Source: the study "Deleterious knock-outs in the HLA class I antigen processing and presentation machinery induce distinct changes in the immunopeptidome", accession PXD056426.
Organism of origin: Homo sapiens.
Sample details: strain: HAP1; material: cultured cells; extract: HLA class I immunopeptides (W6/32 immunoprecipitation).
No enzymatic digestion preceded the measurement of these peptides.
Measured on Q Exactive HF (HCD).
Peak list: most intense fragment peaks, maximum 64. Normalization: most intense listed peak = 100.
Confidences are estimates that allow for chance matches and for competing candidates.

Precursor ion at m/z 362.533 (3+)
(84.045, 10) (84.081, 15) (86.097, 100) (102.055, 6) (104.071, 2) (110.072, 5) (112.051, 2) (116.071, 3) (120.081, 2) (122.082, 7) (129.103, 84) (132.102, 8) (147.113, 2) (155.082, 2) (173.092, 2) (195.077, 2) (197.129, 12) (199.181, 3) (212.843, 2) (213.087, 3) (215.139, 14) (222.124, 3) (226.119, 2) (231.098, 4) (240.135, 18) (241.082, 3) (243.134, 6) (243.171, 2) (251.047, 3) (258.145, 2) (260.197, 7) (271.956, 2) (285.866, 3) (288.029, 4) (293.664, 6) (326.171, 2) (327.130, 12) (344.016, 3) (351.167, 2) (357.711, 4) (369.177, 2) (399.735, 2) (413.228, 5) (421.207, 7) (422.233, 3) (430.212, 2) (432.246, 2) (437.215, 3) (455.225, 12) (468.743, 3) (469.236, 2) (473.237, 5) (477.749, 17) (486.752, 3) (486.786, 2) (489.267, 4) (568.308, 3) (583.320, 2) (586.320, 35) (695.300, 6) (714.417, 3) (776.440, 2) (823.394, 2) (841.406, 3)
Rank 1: LEEKPGGDKL (confidence 0.99)
Calculated monoisotopic mass: 1084.5764 Da; Bond coverage: 8 of 9; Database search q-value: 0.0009; Species: Homo sapiens; Order not shown by the fragments: G7-D8
Annotation:
84.045  imm. E-18
84.081  imm. K-17
86.097  imm. L/I
102.055  imm. E
132.102  y1
155.082  int. PG
215.139  a2
240.135  int. EK-18
243.134  b2
243.171  y2-17
258.145  int. EK
260.197  y2
293.664  y6^2+
327.130  int. PGGD
357.711  y7^2+
413.228  y8-18^2+
422.233  y8^2+
432.246  y4
455.225  int. PGGDK
468.743  b9-18^2+
469.236  b9-17^2+
477.749  b9^2+
486.752  y9^2+
489.267  y5
568.308  y6-18
586.320  y6
714.417  y7